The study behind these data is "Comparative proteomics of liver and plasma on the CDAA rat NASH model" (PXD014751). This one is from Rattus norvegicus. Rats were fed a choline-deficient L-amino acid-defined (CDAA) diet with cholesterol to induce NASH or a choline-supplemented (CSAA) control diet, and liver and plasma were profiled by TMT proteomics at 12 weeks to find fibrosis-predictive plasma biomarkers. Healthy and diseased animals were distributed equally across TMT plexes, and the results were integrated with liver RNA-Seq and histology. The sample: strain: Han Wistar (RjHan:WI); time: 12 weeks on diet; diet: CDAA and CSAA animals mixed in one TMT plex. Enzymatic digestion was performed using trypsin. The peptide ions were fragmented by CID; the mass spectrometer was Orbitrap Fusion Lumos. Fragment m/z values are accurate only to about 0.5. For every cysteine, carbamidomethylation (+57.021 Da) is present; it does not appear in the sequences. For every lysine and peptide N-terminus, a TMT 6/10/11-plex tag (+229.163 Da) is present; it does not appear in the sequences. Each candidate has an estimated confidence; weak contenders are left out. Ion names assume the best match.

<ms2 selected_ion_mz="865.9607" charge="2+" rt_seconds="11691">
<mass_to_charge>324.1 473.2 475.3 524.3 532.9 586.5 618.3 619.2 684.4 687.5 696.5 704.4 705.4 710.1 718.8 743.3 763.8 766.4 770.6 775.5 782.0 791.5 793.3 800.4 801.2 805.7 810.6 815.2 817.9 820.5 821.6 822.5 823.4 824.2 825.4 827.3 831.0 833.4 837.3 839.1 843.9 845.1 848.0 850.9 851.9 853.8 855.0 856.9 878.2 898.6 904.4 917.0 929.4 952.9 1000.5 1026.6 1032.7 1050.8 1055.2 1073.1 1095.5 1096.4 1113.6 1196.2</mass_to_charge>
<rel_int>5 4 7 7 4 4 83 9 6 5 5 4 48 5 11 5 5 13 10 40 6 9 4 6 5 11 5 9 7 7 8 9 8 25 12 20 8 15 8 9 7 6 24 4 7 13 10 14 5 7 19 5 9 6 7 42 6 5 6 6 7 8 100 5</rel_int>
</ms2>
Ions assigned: 618.3 -> y5, 705.4 -> y6, 833.4 -> y7, 904.4 -> y8, 473.2 -> b2, 898.6 -> b6, 1026.6 -> b7, 1113.6 -> b8, 810.6 -> b5-NH3, 856.9 -> parent-H2O++, 619.2 -> y5 M+1
Top hit: NELLQAQSPPELY
Probability: 0.99
Next best: none close
Mods: only the fixed ones | Formula: C75[13C]4H124N17[15N]O25 | Calculated mass: 1729.9090 Da | Precursor mass error: -1.2 ppm | Intensity explained: 43% | Species: Rattus norvegicus | Measured neutral mass: 1729.907 Da | Order not fixed by the main ion series: N1-E2, L3-Q5, P9-Y13